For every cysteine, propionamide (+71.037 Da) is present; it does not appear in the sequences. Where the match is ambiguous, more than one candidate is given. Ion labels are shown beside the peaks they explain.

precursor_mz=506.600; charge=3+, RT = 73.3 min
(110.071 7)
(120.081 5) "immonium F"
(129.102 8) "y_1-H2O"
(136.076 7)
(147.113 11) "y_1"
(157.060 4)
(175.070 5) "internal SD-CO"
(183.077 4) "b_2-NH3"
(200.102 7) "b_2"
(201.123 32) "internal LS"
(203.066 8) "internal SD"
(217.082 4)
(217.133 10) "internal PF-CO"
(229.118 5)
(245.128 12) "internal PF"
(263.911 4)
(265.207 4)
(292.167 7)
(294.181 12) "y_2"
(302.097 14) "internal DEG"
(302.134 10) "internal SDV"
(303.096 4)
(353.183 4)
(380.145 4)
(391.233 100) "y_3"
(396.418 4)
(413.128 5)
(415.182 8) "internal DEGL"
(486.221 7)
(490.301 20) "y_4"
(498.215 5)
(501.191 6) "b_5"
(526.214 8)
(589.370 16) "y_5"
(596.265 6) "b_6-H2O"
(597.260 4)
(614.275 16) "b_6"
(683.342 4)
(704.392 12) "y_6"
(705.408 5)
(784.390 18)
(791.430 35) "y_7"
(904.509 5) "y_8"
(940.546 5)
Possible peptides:
1. AQDEGLLSDVVPFK [0.99]
Mods: none | Intensity explained: 75% | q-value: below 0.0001 | Organism: Bos taurus | Precursor neutral mass: 1516.778 Da

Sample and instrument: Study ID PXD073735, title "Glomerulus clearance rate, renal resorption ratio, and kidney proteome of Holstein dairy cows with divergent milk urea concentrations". The origin of the sample is Bos taurus. Sample details: strain: German Holstein; material: kidney cortex and medulla; medium: total mixed ration, 15% crude protein. Proteolysis: trypsin. Mass spectrometer: Q Exactive HF.